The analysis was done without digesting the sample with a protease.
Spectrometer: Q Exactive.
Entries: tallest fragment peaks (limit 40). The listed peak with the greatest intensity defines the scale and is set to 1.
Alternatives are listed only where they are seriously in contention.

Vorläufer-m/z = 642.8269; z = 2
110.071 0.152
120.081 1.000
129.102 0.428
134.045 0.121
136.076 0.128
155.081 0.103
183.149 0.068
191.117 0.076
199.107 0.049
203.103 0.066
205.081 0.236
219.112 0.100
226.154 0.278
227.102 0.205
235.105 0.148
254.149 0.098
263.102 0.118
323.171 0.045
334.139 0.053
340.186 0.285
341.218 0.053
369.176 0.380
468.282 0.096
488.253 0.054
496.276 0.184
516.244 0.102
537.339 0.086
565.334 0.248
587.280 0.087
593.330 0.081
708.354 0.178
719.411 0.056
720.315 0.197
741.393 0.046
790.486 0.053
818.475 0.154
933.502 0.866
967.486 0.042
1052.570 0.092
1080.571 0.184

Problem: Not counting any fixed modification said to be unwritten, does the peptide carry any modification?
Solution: No, none.

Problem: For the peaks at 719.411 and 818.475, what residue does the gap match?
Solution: The peaks are 99.064 apart, matching valine (V) with residue mass 99.068.

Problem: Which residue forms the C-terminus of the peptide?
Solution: Aspartate (D)

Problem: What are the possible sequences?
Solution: PKPELPGVDFAD
ID confidence: almost certain
Close rivals: -

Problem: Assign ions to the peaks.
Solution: y(1) (134.05), y(2) (205.08), y(7) (720.32), b(2) (226.15), b(5) (565.33), b(7) (719.41), b(8) (818.48), b(9) (933.50), b(10) (1080.57), y(3)-H2O (334.14), a(5) (537.34), a(8) (790.49), a(10) (1052.57), int(PG) (155.08), int(FA-CO) (191.12), int(PE-CO) (199.11), int(FA) (219.11), int(PE) (227.10), int(DF-CO) (235.11), int(PGV) (254.15), int(DF) (263.10), int(PEL) (340.19), int(PGVD) (369.18), int(KPEL) (468.28), int(PGVDF) (516.24), int(PGVDFA) (587.28), int(PELPGV) (593.33), immonium F (120.08)